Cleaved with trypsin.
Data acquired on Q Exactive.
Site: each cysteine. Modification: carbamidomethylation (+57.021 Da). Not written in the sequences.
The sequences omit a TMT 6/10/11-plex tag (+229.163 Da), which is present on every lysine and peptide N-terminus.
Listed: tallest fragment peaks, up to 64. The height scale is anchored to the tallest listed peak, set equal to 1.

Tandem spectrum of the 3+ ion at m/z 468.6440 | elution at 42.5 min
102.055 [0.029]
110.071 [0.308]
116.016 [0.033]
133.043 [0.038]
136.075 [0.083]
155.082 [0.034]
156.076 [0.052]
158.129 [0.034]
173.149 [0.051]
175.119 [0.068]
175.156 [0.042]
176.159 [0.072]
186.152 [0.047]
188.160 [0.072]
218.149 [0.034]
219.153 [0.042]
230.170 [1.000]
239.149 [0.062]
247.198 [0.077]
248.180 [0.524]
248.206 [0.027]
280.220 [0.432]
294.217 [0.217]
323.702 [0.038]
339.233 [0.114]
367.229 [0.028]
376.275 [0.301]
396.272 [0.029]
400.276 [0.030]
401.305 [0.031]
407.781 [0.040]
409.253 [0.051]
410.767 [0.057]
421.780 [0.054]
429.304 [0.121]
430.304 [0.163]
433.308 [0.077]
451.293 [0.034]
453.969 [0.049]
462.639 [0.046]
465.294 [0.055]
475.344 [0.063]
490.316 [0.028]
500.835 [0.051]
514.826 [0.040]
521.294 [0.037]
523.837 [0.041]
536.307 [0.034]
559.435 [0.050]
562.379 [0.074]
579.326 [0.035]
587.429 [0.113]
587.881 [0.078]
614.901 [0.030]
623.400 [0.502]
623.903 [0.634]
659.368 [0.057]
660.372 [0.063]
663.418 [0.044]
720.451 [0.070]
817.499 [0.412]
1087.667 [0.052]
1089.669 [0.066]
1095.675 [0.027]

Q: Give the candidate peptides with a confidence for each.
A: KPGTSVK
P(correct): 0.99

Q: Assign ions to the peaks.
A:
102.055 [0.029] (unknown)
110.071 [0.308] (unknown)
116.016 [0.033] (unknown)
133.043 [0.038] (unknown)
136.075 [0.083] (unknown)
155.082 [0.034] (unknown)
156.076 [0.052] (unknown)
158.129 [0.034] (unknown)
173.149 [0.051] (unknown)
175.119 [0.068] (unknown)
175.156 [0.042] (unknown)
176.159 [0.072] (unknown)
186.152 [0.047] (unknown)
188.160 [0.072] (unknown)
218.149 [0.034] (unknown)
219.153 [0.042] (unknown)
230.170 [1.000] (cleaved tag)
239.149 [0.062] (unknown)
247.198 [0.077] (unknown)
248.180 [0.524] (unknown)
248.206 [0.027] (unknown)
280.220 [0.432] (unknown)
294.217 [0.217] (b1^2)
323.702 [0.038] (y4-NH3^2)
339.233 [0.114] (unknown)
367.229 [0.028] (unknown)
376.275 [0.301] (y1)
396.272 [0.029] (unknown)
400.276 [0.030] (unknown)
401.305 [0.031] (unknown)
407.781 [0.040] (unknown)
409.253 [0.051] (y6^2)
410.767 [0.057] (unknown)
421.780 [0.054] (b4^2)
429.304 [0.121] (unknown)
430.304 [0.163] (unknown)
433.308 [0.077] (unknown)
451.293 [0.034] (unknown)
453.969 [0.049] (unknown)
462.639 [0.046] (prec-H2O^3)
465.294 [0.055] (b5^2)
475.344 [0.063] (y2)
490.316 [0.028] (unknown)
500.835 [0.051] (unknown)
514.826 [0.040] (b6^2)
521.294 [0.037] (unknown)
523.837 [0.041] (unknown)
536.307 [0.034] (unknown)
559.435 [0.050] (a1)
562.379 [0.074] (y3)
579.326 [0.035] (unknown)
587.429 [0.113] (b1)
587.881 [0.078] (unknown)
614.901 [0.030] (unknown)
623.400 [0.502] (unknown)
623.903 [0.634] (unknown)
659.368 [0.057] (unknown)
660.372 [0.063] (unknown)
663.418 [0.044] (y4)
720.451 [0.070] (y5)
817.499 [0.412] (y6)
1087.667 [0.052] (unknown)
1089.669 [0.066] (unknown)
1095.675 [0.027] (unknown)

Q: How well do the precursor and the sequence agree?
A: The theoretical value, m/z 468.6445, yields a relative error of -1.0 ppm.